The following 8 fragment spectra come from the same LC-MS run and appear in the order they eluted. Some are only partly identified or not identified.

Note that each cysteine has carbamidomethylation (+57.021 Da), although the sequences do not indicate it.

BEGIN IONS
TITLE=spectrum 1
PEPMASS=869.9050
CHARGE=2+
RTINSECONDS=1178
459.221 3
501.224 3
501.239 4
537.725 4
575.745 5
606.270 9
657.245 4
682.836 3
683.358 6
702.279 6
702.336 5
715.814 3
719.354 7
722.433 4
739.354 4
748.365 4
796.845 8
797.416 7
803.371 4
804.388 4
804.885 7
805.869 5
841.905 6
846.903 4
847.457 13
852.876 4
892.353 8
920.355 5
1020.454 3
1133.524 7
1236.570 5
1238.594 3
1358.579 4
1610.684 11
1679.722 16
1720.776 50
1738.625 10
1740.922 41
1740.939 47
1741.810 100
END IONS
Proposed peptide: MNEKEEMKLENSEK
Assignment confidence: firm
Annotated peaks: 606.27 (y5); 719.35 (y6); 847.46 (y7); 1236.57 (y10); 682.84 (y11^2); 804.39 (y13^2); 892.35 (b7); 1020.45 (b8); 1133.52 (b9); 796.85 (b13^2); 459.22 (y4-H2O); 702.34 (y6-NH3); 804.89 (y13^2 M+1)

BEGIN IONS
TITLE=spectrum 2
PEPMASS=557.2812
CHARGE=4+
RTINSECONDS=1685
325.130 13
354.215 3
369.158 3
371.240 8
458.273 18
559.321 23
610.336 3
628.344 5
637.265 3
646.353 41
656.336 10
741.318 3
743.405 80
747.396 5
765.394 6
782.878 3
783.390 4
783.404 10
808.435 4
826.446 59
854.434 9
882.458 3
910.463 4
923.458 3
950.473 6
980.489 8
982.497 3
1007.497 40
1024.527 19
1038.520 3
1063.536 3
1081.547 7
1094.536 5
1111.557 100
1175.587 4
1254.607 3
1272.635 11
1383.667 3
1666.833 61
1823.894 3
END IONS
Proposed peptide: GKSEFIYEPHQYSEKIDR
Assignment confidence: good
Annotated peaks: 747.40 (y6); 910.46 (y7); 1038.52 (y8); 1175.59 (y9); 1272.64 (y10); 782.88 (y12^2); 1823.89 (b15); 1254.61 (y10-H2O); 1383.67 (y11-H2O)

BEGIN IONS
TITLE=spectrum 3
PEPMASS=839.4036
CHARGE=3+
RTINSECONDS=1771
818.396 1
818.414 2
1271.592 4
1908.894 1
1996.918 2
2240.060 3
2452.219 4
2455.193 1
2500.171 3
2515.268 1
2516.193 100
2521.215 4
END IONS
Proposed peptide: YIDKSYIQSFPNQGHTM(ox)NASAK
Assignment confidence: tentative
Annotated peaks: 1271.59 (y12); 1996.92 (y18); 2240.06 (y20); 2516.19 (prec)

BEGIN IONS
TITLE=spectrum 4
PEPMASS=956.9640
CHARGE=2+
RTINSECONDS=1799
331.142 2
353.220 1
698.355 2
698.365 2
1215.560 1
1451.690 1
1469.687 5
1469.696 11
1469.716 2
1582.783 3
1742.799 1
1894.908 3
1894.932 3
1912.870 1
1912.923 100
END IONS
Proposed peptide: GLCLPSGSNLTDHEKER
Assignment confidence: good
Annotated peaks: 698.36 (y5); 1469.70 (y13); 1582.78 (y14); 1742.80 (y15); 331.14 (b3); 1215.56 (b12); 1451.69 (y13-H2O); 1912.92 (prec)

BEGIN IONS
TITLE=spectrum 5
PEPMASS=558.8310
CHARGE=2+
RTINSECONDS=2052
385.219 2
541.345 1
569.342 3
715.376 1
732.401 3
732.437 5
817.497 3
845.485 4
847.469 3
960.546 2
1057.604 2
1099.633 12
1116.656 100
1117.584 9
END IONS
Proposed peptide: NVGKGLLYPR
Assignment confidence: tentative
Annotated peaks: 569.34 (b6); 845.49 (b8); 541.35 (a6); 817.50 (a8); 1116.66 (prec)

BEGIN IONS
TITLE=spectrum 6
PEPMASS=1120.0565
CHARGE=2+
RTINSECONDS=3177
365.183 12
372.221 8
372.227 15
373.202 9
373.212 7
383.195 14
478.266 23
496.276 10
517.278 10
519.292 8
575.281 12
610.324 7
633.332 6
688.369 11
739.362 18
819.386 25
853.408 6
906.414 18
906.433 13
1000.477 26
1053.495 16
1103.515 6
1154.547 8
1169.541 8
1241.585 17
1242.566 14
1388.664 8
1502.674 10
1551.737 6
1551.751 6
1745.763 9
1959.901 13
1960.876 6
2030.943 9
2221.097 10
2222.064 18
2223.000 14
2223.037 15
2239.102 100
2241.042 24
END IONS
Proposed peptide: FENALIGVINSDGTSGFSPASR
Assignment confidence: speculative
Other contenders: FENALIGVLNSDGTSGFSPASR (speculative)
Mass alone cannot separate the I and L versions.
Annotated peaks (best match): 517.28 (y5); 1551.74 (y16); 575.28 (b5); 688.37 (b6); 739.36 (y15-NH3^2); 2239.10 (prec)

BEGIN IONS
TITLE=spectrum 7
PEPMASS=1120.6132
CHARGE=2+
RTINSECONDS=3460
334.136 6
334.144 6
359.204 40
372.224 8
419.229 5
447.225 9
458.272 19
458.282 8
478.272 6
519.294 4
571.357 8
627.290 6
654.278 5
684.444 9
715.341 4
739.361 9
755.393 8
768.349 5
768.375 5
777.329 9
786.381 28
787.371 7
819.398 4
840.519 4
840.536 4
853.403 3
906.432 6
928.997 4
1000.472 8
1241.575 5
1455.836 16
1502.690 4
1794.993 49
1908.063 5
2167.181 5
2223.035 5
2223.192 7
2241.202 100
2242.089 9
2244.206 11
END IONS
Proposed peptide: AFNLPNGAPYNLQGVIIVPSR
Assignment confidence: good
Annotated peaks: 359.20 (y3); 458.27 (y4); 571.36 (y5); 684.44 (y6); 840.54 (y8); 1455.84 (y13); 1794.99 (y17); 1908.06 (y18); 768.38 (b8-NH3)

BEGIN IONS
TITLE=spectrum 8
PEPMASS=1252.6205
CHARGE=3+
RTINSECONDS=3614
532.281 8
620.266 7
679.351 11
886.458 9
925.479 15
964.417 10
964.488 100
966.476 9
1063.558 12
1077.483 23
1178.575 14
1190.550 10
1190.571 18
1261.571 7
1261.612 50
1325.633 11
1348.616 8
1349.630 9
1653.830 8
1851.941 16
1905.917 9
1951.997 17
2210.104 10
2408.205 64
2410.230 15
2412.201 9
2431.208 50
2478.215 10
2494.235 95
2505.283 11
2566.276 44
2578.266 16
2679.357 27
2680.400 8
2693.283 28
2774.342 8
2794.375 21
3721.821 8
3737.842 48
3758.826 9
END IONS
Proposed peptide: NGTFEASEQILASPTSTATPVTNLFDVPSTAYNGVR
Assignment confidence: good
Annotated peaks: 679.35 (y6); 964.49 (y9); 1063.56 (y10); 532.28 (y10^2); 1178.58 (y11); 1325.63 (y12); 1653.83 (y15); 925.48 (y17^2); 2210.10 (y21); 2408.21 (y23); 2566.28 (y25); 2679.36 (y26); 620.27 (b6); 964.42 (b9); 1077.48 (b10); 1190.57 (b11); 1261.61 (b12); 1348.62 (b13); 2431.21 (b24); 2578.27 (b25); 2693.28 (b26); 2478.22 (y24-NH3); 2774.34 (b27-H2O); 1349.63 (b13 M+1)

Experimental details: Organism of origin: Chryseobacterium nematophagum. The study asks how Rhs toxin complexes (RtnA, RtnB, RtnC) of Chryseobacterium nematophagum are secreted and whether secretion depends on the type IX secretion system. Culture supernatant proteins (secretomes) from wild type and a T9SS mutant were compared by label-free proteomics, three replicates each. Experimental condition: material: culture supernatant (secreted proteins); genotype: wild type; time: overnight culture; extract: TCA precipitation. The proteins had been digested by trypsin. Acquisition instrument: timsTOF HT.